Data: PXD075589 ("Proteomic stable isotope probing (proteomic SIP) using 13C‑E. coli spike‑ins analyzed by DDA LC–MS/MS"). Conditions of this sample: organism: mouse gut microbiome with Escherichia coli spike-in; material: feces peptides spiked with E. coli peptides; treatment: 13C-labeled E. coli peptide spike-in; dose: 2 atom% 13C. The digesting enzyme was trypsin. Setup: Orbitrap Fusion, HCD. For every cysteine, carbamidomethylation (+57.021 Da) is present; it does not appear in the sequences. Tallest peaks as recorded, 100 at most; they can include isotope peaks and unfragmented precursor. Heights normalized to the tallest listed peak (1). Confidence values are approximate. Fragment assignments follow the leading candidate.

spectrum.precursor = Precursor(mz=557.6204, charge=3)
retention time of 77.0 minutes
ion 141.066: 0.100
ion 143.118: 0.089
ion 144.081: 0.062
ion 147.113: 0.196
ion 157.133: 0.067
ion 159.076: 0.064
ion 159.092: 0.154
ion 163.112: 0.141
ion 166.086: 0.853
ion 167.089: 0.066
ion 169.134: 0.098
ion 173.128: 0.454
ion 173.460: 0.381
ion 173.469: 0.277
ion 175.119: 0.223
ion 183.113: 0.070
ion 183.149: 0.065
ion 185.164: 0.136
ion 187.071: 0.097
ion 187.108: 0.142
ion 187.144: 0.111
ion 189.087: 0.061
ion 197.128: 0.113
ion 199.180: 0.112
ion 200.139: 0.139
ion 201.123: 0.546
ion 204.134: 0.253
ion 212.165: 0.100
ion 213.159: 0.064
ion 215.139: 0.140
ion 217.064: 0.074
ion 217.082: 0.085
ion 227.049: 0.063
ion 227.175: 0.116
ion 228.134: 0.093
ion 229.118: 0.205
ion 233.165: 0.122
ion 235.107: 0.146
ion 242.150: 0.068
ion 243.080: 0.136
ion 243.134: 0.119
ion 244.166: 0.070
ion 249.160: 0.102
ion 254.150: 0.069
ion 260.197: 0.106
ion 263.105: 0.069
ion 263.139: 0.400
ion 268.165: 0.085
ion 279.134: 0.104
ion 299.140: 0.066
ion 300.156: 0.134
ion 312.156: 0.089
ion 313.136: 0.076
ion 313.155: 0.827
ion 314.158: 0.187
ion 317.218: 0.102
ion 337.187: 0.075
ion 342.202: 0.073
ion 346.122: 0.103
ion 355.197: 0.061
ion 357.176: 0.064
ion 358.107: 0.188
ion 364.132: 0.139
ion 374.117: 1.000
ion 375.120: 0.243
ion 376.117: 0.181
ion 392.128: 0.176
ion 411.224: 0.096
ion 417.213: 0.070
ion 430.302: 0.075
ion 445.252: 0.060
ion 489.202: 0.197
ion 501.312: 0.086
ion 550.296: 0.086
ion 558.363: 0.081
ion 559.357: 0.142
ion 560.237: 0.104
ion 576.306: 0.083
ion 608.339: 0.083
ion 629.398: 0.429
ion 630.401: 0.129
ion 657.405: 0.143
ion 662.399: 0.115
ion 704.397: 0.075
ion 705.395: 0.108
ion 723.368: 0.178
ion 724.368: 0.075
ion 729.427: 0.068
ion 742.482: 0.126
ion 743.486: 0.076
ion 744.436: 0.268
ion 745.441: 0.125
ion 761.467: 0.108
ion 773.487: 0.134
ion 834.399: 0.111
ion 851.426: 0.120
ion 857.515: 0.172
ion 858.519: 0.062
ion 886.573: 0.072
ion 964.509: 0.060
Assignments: {"147.113": "y1 +K", "260.197": "y2 +I", "608.339": "y5 +YAN", "723.368": "y6 +D", "851.426": "y7 +Q", "964.509": "y8 +L", "187.071": "b2 +AD", "300.156": "b3 +L", "834.399": "y7-NH3", "417.213": "y7-H2O 2+", "159.076": "a2", "724.368": "y6 isotope"}
Candidate peptides:
1. ADLMYLLQDYANIK (probable, 90%)
Mods: none
Elemental formula: C76H119N17O23S
Calculated monoisotopic mass: 1669.8385 Da
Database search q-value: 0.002
Order taken from the database: A1-D2, M4-L6, Y10-N12